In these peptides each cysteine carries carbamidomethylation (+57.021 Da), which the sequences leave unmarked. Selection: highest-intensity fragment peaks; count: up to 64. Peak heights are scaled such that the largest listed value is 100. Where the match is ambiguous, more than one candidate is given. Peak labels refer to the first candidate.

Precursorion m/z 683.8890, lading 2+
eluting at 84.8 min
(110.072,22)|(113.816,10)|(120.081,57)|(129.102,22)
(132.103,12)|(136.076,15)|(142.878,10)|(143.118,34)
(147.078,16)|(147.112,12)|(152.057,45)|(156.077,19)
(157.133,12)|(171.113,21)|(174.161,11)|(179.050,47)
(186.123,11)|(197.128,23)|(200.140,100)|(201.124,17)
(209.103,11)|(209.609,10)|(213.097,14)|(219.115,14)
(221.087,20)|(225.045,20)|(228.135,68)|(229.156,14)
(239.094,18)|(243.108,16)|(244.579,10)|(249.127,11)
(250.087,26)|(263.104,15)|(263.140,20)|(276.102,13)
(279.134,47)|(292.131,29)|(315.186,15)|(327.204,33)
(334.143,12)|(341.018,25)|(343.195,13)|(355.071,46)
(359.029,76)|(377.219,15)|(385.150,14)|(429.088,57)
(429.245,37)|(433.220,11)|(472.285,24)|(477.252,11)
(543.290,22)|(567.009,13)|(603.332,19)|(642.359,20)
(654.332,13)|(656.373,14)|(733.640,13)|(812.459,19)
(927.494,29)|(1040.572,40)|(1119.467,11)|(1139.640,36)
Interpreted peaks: 129.102 (y1-H2O), 147.112 (y1), 200.140 (a2), 201.124 (y2-NH3), 228.135 (b2), 327.204 (b3), 429.245 (y4), 543.290 (y5), 642.359 (y6), 812.459 (y8), 927.494 (y9), 1040.572 (y10), 1139.640 (y11)
Candidate peptides:
* NIVIN[+0.9840]GIVNPNAK	0.99
Modified residues: deamidation on N5
Molecular formula: C60H103N17O19
Theoretical neutral mass: 1365.7616 Da
Precursor error: +1.3 ppm
Explained intensity: 30%
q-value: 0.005
From protein: Galectin (lgals9l3, Q6TLH6)
Location: 207-219
Measured neutral mass: 1365.763 Da
Order taken from the database: N1-I2, G6-I7, P10-A12

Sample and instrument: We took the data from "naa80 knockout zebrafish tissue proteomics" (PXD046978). Sample origin: Danio rerio. The sample: material: gut; genotype: wild type. Cleaved with trypsin. Run on Orbitrap Exploris 480, fragmented with HCD.